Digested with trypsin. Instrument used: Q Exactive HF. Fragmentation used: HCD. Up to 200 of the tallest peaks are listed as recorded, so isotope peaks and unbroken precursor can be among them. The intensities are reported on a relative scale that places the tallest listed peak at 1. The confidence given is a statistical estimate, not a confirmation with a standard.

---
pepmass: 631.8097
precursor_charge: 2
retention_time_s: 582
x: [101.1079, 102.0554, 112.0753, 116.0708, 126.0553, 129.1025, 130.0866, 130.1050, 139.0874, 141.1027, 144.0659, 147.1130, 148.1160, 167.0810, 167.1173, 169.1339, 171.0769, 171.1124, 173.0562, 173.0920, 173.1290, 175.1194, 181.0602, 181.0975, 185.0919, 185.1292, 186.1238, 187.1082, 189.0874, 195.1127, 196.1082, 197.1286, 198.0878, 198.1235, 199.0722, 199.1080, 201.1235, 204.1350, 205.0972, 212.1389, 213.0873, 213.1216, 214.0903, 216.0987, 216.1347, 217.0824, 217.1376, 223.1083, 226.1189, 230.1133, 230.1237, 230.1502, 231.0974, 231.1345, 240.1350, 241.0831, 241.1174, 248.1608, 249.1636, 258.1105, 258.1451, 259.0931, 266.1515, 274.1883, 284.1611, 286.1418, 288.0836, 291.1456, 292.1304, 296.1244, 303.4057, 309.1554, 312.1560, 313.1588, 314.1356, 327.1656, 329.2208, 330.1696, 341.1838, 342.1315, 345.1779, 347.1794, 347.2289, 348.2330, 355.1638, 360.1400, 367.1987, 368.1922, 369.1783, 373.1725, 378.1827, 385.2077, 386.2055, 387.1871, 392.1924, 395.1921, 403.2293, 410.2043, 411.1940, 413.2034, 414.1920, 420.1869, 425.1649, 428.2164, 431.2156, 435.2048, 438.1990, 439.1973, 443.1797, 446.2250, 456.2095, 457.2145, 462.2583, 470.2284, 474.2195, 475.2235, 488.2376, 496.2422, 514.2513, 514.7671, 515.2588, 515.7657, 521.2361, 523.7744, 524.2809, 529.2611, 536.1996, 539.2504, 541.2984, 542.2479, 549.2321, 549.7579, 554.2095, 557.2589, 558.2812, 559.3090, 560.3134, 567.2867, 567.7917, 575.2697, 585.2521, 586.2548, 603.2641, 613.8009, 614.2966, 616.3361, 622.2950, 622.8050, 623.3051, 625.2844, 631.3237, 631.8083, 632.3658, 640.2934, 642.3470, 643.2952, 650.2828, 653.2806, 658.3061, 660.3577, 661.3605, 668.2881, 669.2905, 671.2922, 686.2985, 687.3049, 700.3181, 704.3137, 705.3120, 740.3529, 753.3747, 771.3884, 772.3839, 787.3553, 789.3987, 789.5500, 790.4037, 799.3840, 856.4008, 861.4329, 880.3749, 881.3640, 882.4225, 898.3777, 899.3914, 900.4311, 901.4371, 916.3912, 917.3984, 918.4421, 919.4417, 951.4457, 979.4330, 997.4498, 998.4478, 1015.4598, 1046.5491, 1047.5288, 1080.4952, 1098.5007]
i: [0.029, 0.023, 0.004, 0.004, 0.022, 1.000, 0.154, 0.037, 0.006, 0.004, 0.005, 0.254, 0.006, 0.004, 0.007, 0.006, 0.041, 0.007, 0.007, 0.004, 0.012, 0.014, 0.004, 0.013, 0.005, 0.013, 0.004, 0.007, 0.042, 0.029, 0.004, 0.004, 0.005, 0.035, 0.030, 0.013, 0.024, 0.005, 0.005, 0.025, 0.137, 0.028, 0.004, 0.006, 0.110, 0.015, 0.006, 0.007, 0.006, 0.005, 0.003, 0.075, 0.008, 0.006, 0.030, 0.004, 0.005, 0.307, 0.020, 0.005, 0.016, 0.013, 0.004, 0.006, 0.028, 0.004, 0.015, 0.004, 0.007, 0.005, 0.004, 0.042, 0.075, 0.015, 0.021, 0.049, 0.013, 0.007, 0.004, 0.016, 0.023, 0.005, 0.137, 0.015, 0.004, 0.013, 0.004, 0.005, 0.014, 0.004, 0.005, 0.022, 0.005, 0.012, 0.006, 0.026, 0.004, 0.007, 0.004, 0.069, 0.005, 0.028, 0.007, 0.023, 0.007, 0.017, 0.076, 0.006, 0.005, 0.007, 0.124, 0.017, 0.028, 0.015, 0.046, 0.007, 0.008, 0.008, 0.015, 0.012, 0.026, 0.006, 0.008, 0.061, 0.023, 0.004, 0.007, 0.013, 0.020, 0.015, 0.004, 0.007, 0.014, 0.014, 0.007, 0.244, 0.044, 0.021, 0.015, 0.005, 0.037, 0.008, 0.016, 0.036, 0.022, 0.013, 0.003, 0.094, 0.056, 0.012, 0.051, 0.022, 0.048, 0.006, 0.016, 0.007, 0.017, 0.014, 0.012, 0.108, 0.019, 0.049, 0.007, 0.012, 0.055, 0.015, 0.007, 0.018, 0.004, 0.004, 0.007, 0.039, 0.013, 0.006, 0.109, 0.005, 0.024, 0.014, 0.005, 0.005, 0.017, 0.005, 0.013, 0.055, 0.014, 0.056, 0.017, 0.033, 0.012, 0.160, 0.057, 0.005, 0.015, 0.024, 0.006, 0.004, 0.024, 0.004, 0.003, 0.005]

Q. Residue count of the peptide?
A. 11 amino acid residues.

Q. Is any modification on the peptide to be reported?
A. No modifications to list.

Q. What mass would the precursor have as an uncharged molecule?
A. From (m/z − 1.00728) × 2 we get 1261.605 Da.

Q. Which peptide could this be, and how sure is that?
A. {"ESKEETPDVTK": 0.99}

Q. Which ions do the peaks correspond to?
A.
* 147.1130 = y1
* 248.1608 = y2
* 347.2289 = y3
* 462.2583 = y4
* 559.3090 = y5
* 660.3577 = y6
* 789.3987 = y7
* 918.4421 = y8
* 1046.5491 = y9
* 523.7744 = y9^2
* 567.2867 = y10^2
* 217.0824 = b2
* 345.1779 = b3
* 474.2195 = b4
* 603.2641 = b5
* 704.3137 = b6
* 916.3912 = b8
* 1015.4598 = b9
* 129.1025 = y1-H2O
* 130.0866 = y1-NH3
* 230.1502 = y2-H2O
* 231.1345 = y2-NH3
* 329.2208 = y3-H2O
* 541.2984 = y5-H2O
* 642.3470 = y6-H2O
* 771.3884 = y7-H2O
* 900.4311 = y8-H2O
* 514.7671 = y9-H2O^2
* 515.2588 = y9-NH3^2
* 558.2812 = y10-H2O^2
* 199.0722 = b2-H2O
* 327.1656 = b3-H2O
* 456.2095 = b4-H2O
* 585.2521 = b5-H2O
* 686.2985 = b6-H2O
* 898.3777 = b8-H2O
* 997.4498 = b9-H2O
* 1098.5007 = b10-H2O
* 549.7579 = b10-H2O^2
* 102.0554 = a1
* 189.0874 = a2
* 446.2250 = a4
* 575.2697 = a5
* 622.8050 = precursor-H2O^2
* 631.8083 = precursor^2
* 171.1124 = internal TP-CO
* 173.1290 = internal VT-CO
* 181.0975 = internal TP-H2O
* 185.0919 = internal PD-CO
* 198.1235 = internal SK-H2O
* 199.1080 = internal TP
* 201.1235 = internal VT
* 213.0873 = internal PD
* 216.1347 = internal SK
* 231.0974 = internal ET
* 240.1350 = internal KE-H2O
* 241.0831 = internal EE-H2O
* 258.1451 = internal KE
* 259.0931 = internal EE
* 296.1244 = internal TPD-H2O
* 312.1560 = internal PDV
* 314.1356 = internal TPD
* 342.1315 = internal EET-H2O
* 360.1400 = internal EET
* 369.1783 = internal KEE-H2O
* 387.1871 = internal KEE
* 413.2034 = internal TPDV
* 443.1797 = internal ETPD
* 488.2376 = internal KEET
* 101.1079 = immonium K
* 130.1050 = y1-H2O 13C
* 148.1160 = y1 13C
* 214.0903 = internal PD 13C
* 217.1376 = internal SK 13C
* 249.1636 = y2 13C
* 313.1588 = internal PDV 13C
* 348.2330 = y3 13C
* 457.2145 = b4-H2O 13C
* 475.2235 = b4 13C
* 524.2809 = y9^2 13C
* 560.3134 = y5 13C
* 567.7917 = y10^2 13C
* 586.2548 = b5-H2O 13C
* 623.3051 = precursor-H2O^2 13C
* 661.3605 = y6 13C
* 687.3049 = b6-H2O 13C
* 705.3120 = b6 13C
* 790.4037 = y7 13C
* 901.4371 = y8-H2O 13C
* 917.3984 = b8 13C
* 919.4417 = y8 13C
* 998.4478 = b9-H2O 13C

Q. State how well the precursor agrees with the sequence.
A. Calculation gives m/z 631.8092, hence an error of +0.8 ppm.